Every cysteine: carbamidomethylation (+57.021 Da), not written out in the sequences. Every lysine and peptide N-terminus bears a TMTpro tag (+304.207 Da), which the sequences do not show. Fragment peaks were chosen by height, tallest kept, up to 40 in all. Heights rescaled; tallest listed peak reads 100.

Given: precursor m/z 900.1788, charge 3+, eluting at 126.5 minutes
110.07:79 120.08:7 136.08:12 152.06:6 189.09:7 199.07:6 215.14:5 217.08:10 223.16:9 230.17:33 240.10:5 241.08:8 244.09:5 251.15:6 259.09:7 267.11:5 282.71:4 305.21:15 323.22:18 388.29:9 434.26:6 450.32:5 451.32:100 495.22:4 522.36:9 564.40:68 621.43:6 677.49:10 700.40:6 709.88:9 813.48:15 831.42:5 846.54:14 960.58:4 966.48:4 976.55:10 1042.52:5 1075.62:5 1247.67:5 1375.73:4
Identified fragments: y1 (451.32), H immonium (110.07), tag ion (305.21), b4 (813.48), y5 (846.54), Y immonium (136.08), b5 (976.55), internal-LH-CO (223.16), y2 (522.36), F immonium (120.08), b3 (700.40), y3 (621.43), internal-LH (251.15), b6 (1075.62), b8 (1247.67), internal-DQ (244.09), y6 (960.58), b9 (1375.73)
Best candidate: FTFLYVGDQLHLNPQVAK (confidence 0.99)
Modifications: only the fixed ones; Cleavages seen: 11 of 17; Measured neutral mass: 2697.515 Da; Order not shown by the fragments: F1-F3, G7-D8, L10-L12, P14-Q15

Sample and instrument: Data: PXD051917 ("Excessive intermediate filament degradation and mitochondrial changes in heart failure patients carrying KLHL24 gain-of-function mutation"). Species of origin: Homo sapiens. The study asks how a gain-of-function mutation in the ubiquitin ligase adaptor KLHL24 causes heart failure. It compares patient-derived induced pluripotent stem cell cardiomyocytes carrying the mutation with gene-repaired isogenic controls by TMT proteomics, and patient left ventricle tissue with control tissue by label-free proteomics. enzyme=trypsin. Acquisition: HCD on Orbitrap Exploris 480.